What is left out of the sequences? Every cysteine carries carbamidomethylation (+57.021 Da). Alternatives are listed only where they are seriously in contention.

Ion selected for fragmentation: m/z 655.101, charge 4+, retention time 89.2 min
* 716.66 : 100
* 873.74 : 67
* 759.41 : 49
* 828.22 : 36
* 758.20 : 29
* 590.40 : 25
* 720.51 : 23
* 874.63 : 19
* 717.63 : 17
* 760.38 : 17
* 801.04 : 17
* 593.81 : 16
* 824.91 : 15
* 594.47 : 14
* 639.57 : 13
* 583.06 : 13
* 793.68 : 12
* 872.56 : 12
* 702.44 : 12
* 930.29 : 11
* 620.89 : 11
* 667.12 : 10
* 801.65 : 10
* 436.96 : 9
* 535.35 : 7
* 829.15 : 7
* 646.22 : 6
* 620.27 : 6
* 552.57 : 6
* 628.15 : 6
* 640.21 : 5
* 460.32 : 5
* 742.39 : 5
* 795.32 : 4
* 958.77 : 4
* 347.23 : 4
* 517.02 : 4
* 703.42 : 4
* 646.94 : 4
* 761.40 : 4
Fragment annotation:
347.23 y3
460.32 y4
702.44 y6
759.41 y7
872.56 y8
436.96 y8(2+)
517.02 y9(2+)
593.81 y11(2+)
667.12 b12(2+)
716.66 b13(2+)
793.68 b15(2+)
873.74 b16(2+)
583.06 b16(3+)
930.29 b17(2+)
958.77 b18(2+)
639.57 b18(3+)
742.39 y7-NH3
703.42 y6+i
760.38 y7+i
Plausible peptides:
* AELSN(deam)HTRPVILVPGCLGNQLEAK | medium

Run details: Species of origin: Homo sapiens. Recorded for this sample: method: Orbitrap Fusion Lumos, trypsin digest, CID. The sample was digested using trypsin. Fragmentation technique: CID. Fragments were measured at unit resolution, so match them within 0.5 m/z.